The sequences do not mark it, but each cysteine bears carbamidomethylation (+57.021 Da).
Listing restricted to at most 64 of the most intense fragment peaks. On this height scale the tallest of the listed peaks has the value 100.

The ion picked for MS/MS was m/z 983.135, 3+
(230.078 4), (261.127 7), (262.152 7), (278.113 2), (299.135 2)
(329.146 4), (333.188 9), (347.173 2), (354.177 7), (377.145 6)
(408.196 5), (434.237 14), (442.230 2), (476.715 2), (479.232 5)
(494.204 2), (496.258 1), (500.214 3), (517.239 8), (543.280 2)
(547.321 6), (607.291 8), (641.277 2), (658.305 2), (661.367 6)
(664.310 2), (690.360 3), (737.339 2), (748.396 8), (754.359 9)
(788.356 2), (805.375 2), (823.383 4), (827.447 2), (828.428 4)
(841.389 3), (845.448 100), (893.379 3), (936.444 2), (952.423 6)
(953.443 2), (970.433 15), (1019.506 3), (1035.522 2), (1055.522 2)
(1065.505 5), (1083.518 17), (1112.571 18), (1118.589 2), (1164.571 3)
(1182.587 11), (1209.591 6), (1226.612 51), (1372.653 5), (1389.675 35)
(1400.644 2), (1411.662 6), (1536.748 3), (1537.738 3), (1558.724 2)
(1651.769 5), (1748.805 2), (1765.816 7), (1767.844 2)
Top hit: LM[Oxidation]FAQFSELVNDFYNN[Ammonia-loss]GLPSNLTASR, medium
Fragment ions: 262.152 [y2 +SR] | 333.188 [y3 +A] | 434.237 [y4 +T] | 547.321 [y5 +L] | 661.367 [y6 +N] | 748.396 [y7 +S] | 845.448 [y8 +P] | 1112.571 [y11 +N[Ammonia-loss]GL] | 1226.612 [y12 +N] | 1389.675 [y13 +Y] | 1536.748 [y14 +F] | 1651.769 [y15 +D] | 1765.816 [y16 +N] | 261.127 [b2 +LM[Oxidation]] | 408.196 [b3 +F] | 479.232 [b4 +A] | 607.291 [b5 +Q] | 754.359 [b6 +F] | 841.389 [b7 +S] | 970.433 [b8 +E] | 1083.518 [b9 +L] | 1182.587 [b10 +V] | 1411.662 [b12 +ND] | 1558.724 [b13 +F] | 828.428 [y8-17] | 1209.591 [y12-17] | 1372.653 [y13-17] | 690.360 [b6-64] | 737.339 [b6-17] | 823.383 [b7-18] | 952.423 [b8-18] | 1065.505 [b9-18] | 1118.589 [b10-64] | 1164.571 [b10-18] | 1055.522 [a9] | 230.078 [int ND] | 278.113 [int YN] | 299.135 [int PSN] | 329.146 [int VND] | 347.173 [int FAQ] | 377.145 [int NDF] | 442.230 [int LVND] | 494.204 [int M[Oxidation]FAQ]

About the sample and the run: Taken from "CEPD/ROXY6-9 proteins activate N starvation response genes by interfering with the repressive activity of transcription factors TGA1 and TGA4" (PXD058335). Origin (species): Arabidopsis thaliana. The sample: strain: Col-0; material: root; treatment: biotin 150 µM, 1 h; extract: streptavidin pull-down of biotinylated proteins. The digesting enzyme was trypsin. Data acquired on Q Exactive HF. Fragment peaks have been charge-reduced to 1+ wherever their charge could be determined.